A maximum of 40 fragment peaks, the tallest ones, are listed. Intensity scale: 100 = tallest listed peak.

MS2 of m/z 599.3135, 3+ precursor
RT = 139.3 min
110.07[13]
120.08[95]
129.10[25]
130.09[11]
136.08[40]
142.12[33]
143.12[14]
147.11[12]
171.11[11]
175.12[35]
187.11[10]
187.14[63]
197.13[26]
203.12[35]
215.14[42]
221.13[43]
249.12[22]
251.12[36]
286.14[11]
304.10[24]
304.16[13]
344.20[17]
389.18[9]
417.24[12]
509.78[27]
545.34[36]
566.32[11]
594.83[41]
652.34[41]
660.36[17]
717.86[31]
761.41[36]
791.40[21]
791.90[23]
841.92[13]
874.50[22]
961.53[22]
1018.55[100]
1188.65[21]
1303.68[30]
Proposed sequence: ITFMDGLGSLTDKIER (prob. 99%)
Modified residues: none | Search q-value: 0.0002 | Precursor neutral mass: 1794.919 Da
Peaks accounted for:
immonium F 120.08
internal GL-CO 143.12
internal GL 171.11
y1+ 175.12
a2+ 187.14
b2-H2O+ 197.13
b2+ 215.14
internal TF-CO 221.13
internal TF 249.12
internal DGL 286.14
internal MDG 304.10
y2+ 304.16
b3-H2O+ 344.20
y3+ 417.24
y9++ 509.78
y4+ 545.34
y10++ 566.32
y11++ 594.83
y12++ 652.34
y5+ 660.36
y13++ 717.86
y6+ 761.41
y14++ 791.40
y14++ M+1 791.90
y15++ 841.92
y7+ 874.50
y8+ 961.53
y9+ 1018.55
y11+ 1188.65
y12+ 1303.68

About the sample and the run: Experimental condition: organism: microbial mat metagenome (Epsilon- and Gammaproteobacteria); material: filamentous microbial biofilm; setting: shallow-water marine gas vent, about 3 m depth; extract: total protein, Laemmli buffer and urea, in-gel trypsin digest; method: label-free nanoLC-MS/MS, C18, Q Exactive HF, data-dependent acquisition. The digest was prepared with trypsin.